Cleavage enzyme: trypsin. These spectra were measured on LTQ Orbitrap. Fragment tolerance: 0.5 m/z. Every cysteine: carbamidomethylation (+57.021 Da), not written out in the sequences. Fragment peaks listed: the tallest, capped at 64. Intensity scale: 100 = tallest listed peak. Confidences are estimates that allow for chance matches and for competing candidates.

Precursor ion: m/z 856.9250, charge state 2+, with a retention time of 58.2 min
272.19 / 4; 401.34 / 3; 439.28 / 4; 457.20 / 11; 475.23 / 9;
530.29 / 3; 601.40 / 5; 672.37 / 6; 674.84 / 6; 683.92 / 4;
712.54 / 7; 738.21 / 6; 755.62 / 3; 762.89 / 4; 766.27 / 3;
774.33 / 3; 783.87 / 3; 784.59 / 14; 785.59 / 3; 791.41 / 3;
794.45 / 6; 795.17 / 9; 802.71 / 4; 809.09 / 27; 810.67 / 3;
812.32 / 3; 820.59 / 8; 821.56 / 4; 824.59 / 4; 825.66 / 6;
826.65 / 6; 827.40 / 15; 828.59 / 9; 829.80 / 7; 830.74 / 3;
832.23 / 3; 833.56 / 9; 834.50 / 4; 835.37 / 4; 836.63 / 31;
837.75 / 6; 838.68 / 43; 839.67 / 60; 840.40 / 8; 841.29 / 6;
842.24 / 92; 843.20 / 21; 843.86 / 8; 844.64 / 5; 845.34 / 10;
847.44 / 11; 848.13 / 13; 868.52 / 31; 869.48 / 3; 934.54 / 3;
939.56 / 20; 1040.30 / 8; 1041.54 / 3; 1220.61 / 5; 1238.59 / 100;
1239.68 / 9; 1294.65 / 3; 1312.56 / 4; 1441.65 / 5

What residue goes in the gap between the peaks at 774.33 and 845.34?
Gap 71.01: alanine (A), residue mass 71.04.

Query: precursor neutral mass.
Mass (neutral) 1711.835 Da, computed as (m/z − 1.00728) × 2.

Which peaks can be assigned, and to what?
272.19 -> y2 +PR | 401.34 -> y3 +E | 530.29 -> y4 +E | 601.40 -> y5 +A | 672.37 -> y6 +A | 868.52 -> y8 +PV | 939.56 -> y9 +A | 1040.30 -> y10 +T | 1238.59 -> y12 +PT | 683.92 -> y13^2 +Q | 762.89 -> y15^2 +GT | 475.23 -> b5 | 774.33 -> b8 +PTT | 845.34 -> b9 +A | 1312.56 -> b14 | 1441.65 -> b15 +E | 1220.61 -> y12-H2O | 457.20 -> b5-H2O | 827.40 -> b9-H2O | 1294.65 -> b14-H2O | 848.13 -> precursor-H2O^2 | 828.59 -> b9-H2O+i | 869.48 -> y8+i | 1239.68 -> y12+i

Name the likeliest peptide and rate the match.
TSGTQPTTAPVAAEEPR [confident]

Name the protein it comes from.
Glucose transport transcription regulator RGT1 (RGT1, P32862), residues 1129 to 1145.

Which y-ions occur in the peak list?
y2, y3, y4, y5, y6, y8, y9, y10, y12, y13 and y15.